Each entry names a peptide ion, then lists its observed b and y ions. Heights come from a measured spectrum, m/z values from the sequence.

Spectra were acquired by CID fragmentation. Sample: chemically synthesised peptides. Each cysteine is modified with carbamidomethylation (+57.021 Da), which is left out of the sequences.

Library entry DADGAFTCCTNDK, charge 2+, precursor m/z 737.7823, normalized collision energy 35
262.140 : 34 y2; 302.098 : 59 b3; 359.120 : 73 b4; 376.183 : 55 y3
399.149 : 8 y6++; 430.157 : 258 b5; 477.230 : 89 y4; 523.208 : 54 y8++
558.726 : 16 y9++; 577.225 : 265 b6; 587.237 : 100 y10++; 637.261 : 165 y5
644.750 : 272 y11++; 678.273 : 156 b7; 680.269 : 37 y12++; 797.292 : 385 y6
838.304 : 73 b8; 898.339 : 839 y7; 998.334 : 48 b9; 1045.408 : 999 y8
1099.382 : 49 b10; 1116.445 : 89 y9; 1173.466 : 120 y10; 1213.425 : 44 b11
1288.493 : 19 y11; 1328.452 : 47 b12; 1359.530 : 1 y12

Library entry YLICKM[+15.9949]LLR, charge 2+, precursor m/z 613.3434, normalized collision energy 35
175.119 : 27 y1; 277.155 : 396 b2; 288.203 : 55 y2; 338.712 : 11 y5++
339.686 : 1 b5++; 390.239 : 69 b3; 401.287 : 112 y3; 413.204 : 2 b6++
418.728 : 256 y6++; 469.746 : 5 b7++; 475.270 : 999 y7++; 526.288 : 6 b8++
531.812 : 295 y8++; 548.323 : 259 y4; 550.269 : 56 b4; 676.417 : 325 y5
678.364 : 43 b5; 825.400 : 29 b6; 836.448 : 774 y6; 938.484 : 39 b7
949.532 : 533 y7; 1051.568 : 107 b8; 1062.616 : 10 y8

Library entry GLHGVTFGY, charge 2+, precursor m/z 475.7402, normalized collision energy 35
171.113 : 13 b2; 182.081 : 617 y1; 183.100 : 63 b4++; 239.103 : 593 y2
283.158 : 13 b6++; 308.172 : 39 b3; 356.692 : 22 b7++; 365.193 : 30 b4
385.203 : 123 b8++; 386.171 : 312 y3; 447.229 : 126 y8++; 464.262 : 351 b5
487.219 : 143 y4; 565.309 : 335 b6; 586.287 : 11 y5; 643.309 : 29 y6
712.378 : 759 b7; 769.399 : 999 b8; 780.367 : 15 y7; 893.452 : 1 y8

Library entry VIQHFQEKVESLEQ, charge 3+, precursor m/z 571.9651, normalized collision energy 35
213.160 : 6 b2; 276.119 : 18 y2; 313.176 : 1 b5++; 341.218 : 1 b3
377.206 : 2 b6++; 389.203 : 2 y3; 416.724 : 1 y7++; 441.727 : 2 b7++
476.235 : 17 y4; 478.277 : 4 b4; 481.245 : 1 y8++; 505.775 : 8 b8++
545.275 : 2 y9++; 555.309 : 13 b9++; 605.278 : 3 y5; 619.830 : 96 b10++
625.346 : 4 b5; 663.346 : 25 b11++; 687.338 : 9 y11++; 704.346 : 3 y6
719.888 : 238 b12++; 751.368 : 28 y12++; 753.404 : 12 b6; 784.409 : 999 b13++
807.910 : 3 y13++; 832.441 : 1 y7; 882.447 : 22 b7; 961.484 : 1 y8
1010.542 : 1 b8; 1089.542 : 1 y9; 1109.610 : 2 b9; 1238.653 : 1 b10

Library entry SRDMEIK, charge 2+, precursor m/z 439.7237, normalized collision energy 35
147.113 : 121 y1; 244.140 : 30 b2; 260.197 : 467 y2; 260.644 : 467 y4++
310.129 : 11 b5++; 318.157 : 18 y5++; 359.167 : 128 b3; 366.671 : 46 b6++
389.239 : 30 y3; 396.208 : 33 y6++; 490.208 : 50 b4; 520.280 : 104 y4
619.250 : 999 b5; 635.307 : 43 y5; 732.334 : 378 b6; 791.408 : 1 y6

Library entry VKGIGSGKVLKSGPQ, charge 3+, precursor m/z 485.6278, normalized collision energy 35
143.100 : 1 b3++; 147.076 : 2 y1; 228.152 : 33 b5++; 228.171 : 33 b2
244.129 : 8 y2; 271.668 : 1 b6++; 285.192 : 1 b3; 300.179 : 1 b7++
301.151 : 3 y3; 315.184 : 3 y6++; 364.227 : 23 b8++; 364.719 : 23 y7++
388.183 : 10 y4; 398.276 : 9 b4; 413.761 : 29 b9++; 428.766 : 5 y8++
455.298 : 2 b5; 457.277 : 3 y9++; 470.303 : 12 b10++; 516.278 : 38 y5
529.304 : 50 y11++; 534.350 : 8 b11++; 542.330 : 5 b6; 577.866 : 2 b12++
585.846 : 13 y12++; 599.351 : 17 b7; 606.377 : 13 b13++; 614.356 : 999 y13++
629.362 : 71 y6; 654.904 : 10 b14++; 678.404 : 57 y14++; 727.446 : 28 b8
728.430 : 49 y7; 826.515 : 1 b9; 856.525 : 2 y8; 913.547 : 1 y9
939.599 : 2 b10; 1000.579 : 1 y10; 1057.600 : 1 y11; 1170.684 : 1 y12

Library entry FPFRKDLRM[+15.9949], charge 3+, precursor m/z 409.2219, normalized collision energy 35
166.053 : 13 y1; 218.123 : 8 y3++; 245.128 : 30 b2; 274.653 : 6 b4++
275.636 : 4 y4++; 322.154 : 9 y2; 392.197 : 7 b3; 396.214 : 60 b6++
417.734 : 19 y6++; 435.238 : 80 y3; 452.756 : 3 b7++; 491.269 : 320 y7++
530.806 : 124 b8++; 539.795 : 999 y8++; 548.298 : 6 b4; 550.265 : 23 y4
676.393 : 3 b5; 678.360 : 4 y5; 791.420 : 3 b6; 834.461 : 1 y6
904.504 : 1 b7

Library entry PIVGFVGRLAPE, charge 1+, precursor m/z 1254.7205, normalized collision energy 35
367.234 : 23 b4; 429.234 : 20 y4; 514.302 : 214 b5; 585.336 : 170 y5
613.371 : 270 b6; 642.357 : 127 y6; 670.392 : 85 b7; 741.425 : 107 y7
826.493 : 999 b8; 888.494 : 98 y8; 939.577 : 378 b9; 945.515 : 173 y9
1010.615 : 833 b10; 1044.584 : 125 y10; 1107.667 : 397 b11; 1157.668 : 80 y11

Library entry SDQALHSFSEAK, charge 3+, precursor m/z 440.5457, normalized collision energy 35
147.113 : 15 y1; 203.066 : 310 b2; 217.616 : 14 y4++; 218.150 : 212 y2
291.150 : 2 y5++; 326.656 : 47 b6++; 331.125 : 63 b3; 334.666 : 11 y6++
347.193 : 8 y3; 370.172 : 11 b7++; 402.162 : 63 b4; 403.196 : 323 y7++
434.225 : 50 y4; 443.706 : 2 b8++; 459.738 : 204 y8++; 487.222 : 30 b9++
495.256 : 771 y9++; 515.246 : 27 b5; 551.744 : 198 b10++; 559.285 : 999 y10++
581.293 : 20 y5; 587.262 : 14 b11++; 616.799 : 306 y11++; 652.305 : 8 b6
668.325 : 87 y6; 739.337 : 4 b7; 805.384 : 17 y7; 886.405 : 15 b8
918.468 : 6 y8; 973.437 : 5 b9; 989.505 : 3 y9; 1102.480 : 1 b10

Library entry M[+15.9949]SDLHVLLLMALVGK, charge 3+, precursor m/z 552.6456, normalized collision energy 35
204.134 : 96 y2; 235.075 : 34 b2; 244.166 : 4 y5++; 300.626 : 47 b5++
303.203 : 138 y3; 309.686 : 122 y6++; 350.102 : 238 b3; 350.160 : 238 b6++
366.228 : 178 y7++; 406.702 : 293 b7++; 416.287 : 268 y4; 422.770 : 70 y8++
463.186 : 646 b4; 463.244 : 646 b8++; 479.312 : 47 y9++; 487.324 : 663 y5
519.786 : 723 b9++; 528.846 : 84 y10++; 585.307 : 301 b10++; 600.245 : 135 b5
618.364 : 999 y6; 620.825 : 238 b11++; 653.918 : 112 y12++; 677.367 : 169 b12++
699.313 : 158 b6; 711.431 : 169 y13++; 726.901 : 110 b13++; 731.448 : 676 y7
754.947 : 225 y14++; 755.412 : 225 b14++; 812.397 : 234 b7; 844.532 : 350 y8
925.481 : 326 b8; 957.617 : 165 y9; 1038.565 : 110 b9; 1056.685 : 20 y10
1169.606 : 5 b10; 1240.643 : 8 b11; 1306.828 : 2 y12; 1353.727 : 2 b12

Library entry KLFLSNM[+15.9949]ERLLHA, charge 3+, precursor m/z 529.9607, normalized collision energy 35
195.131 : 2 b3++; 227.114 : 63 y2; 227.145 : 63 y4++; 242.186 : 25 b2
295.189 : 1 b5++; 305.195 : 14 y5++; 340.198 : 11 y3; 369.716 : 3 y6++
389.255 : 14 b3; 425.728 : 6 b7++; 443.234 : 9 y7++; 453.282 : 12 y4
490.250 : 11 b8++; 500.256 : 478 y8++; 543.772 : 123 y9++; 568.300 : 34 b9++
589.371 : 7 b5; 600.314 : 101 y10++; 609.383 : 13 y5; 624.842 : 47 b10++
673.848 : 967 y11++; 681.384 : 202 b11++; 703.414 : 7 b6; 730.390 : 999 y12++
738.426 : 9 y6; 749.914 : 60 b12++; 850.449 : 1 b7; 885.461 : 4 y7
979.492 : 2 b8; 999.504 : 5 y8; 1086.536 : 9 y9; 1135.593 : 1 b9
1199.620 : 2 y10; 1248.677 : 1 b10

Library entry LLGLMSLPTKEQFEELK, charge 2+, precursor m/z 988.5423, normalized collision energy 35
284.197 : 19 b3; 389.239 : 13 y3; 397.281 : 14 b4; 518.282 : 19 y4
525.777 : 3 y8++; 528.321 : 17 b5; 576.301 : 2 y9++; 592.341 : 2 b11++
615.353 : 61 b6; 624.827 : 22 y10++; 656.371 : 5 b12++; 665.350 : 47 y5
681.369 : 15 y11++; 724.885 : 21 y12++; 728.438 : 194 b7; 790.405 : 62 y13++
793.409 : 49 y6; 794.426 : 27 b14++; 825.490 : 12 b8; 846.948 : 28 y14++
858.948 : 42 b15++; 875.458 : 172 y15++; 915.490 : 39 b16++; 922.452 : 61 y7
926.538 : 13 b9; 932.000 : 62 y16++; 1050.547 : 26 y8; 1054.633 : 7 b10
1151.594 : 21 y9; 1183.676 : 34 b11; 1248.647 : 999 y10; 1311.734 : 42 b12
1361.731 : 120 y11; 1448.763 : 180 y12; 1458.802 : 23 b13; 1579.804 : 77 y13
1587.845 : 39 b14; 1692.888 : 3 y14; 1716.888 : 100 b15; 1749.909 : 9 y15
1829.972 : 31 b16

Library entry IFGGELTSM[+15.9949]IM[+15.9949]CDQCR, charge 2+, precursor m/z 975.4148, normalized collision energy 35
318.181 : 20 b3; 335.150 : 68 y2; 375.203 : 18 b4; 463.208 : 174 y3
504.245 : 126 b5; 573.214 : 30 y8++; 578.235 : 138 y4; 617.329 : 179 b6
667.254 : 36 y10++; 718.377 : 150 b7; 723.796 : 60 y11++; 738.266 : 582 y5
788.317 : 26 y12++; 805.409 : 93 b8; 816.828 : 104 y13++; 845.339 : 573 y14++
885.301 : 779 y6; 918.873 : 165 y15++; 952.444 : 271 b9; 998.385 : 507 y7
1065.529 : 247 b10; 1145.421 : 347 y8; 1212.564 : 218 b11; 1232.453 : 999 y9
1333.500 : 819 y10; 1372.595 : 66 b12; 1446.584 : 305 y11; 1487.621 : 153 b13
1575.627 : 27 y12; 1615.680 : 73 b14; 1632.648 : 6 y13; 1689.670 : 50 y14
1775.711 : 71 b15